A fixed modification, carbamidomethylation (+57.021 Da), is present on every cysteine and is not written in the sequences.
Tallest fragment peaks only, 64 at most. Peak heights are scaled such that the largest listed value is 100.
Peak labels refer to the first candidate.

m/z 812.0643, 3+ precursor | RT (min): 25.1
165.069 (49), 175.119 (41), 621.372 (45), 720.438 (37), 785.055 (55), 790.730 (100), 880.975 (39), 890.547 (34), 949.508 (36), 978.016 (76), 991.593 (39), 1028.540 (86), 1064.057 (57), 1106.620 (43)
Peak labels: y1 175.119, y5 621.372, y6 720.438, y8 890.547, y9 991.593, y10 1106.620, y15++ 880.975, y16++ 949.508, y17++ 978.016, y18++ 1028.540, y19++ 1064.057, prec-CH4SO+++ 790.730
ID: M[Oxidation]CATGHRPICQDTGIVTVFVR
Confidence in the match: almost certain, 99%
Chemical formula: C102H168N32O31S3
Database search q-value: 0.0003
Precursor neutral mass: 2433.171 Da
Order not fixed by the main ion series: M1-C2, R7-Q11, G14-I15, T17-V20

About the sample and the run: Experimental condition: material: biological traces on historical clothing; extract: SDS-PAGE single band, trypsin digest. Proteins were cut into peptides with trypsin. Measurements were performed with Orbitrap Astral as the instrument.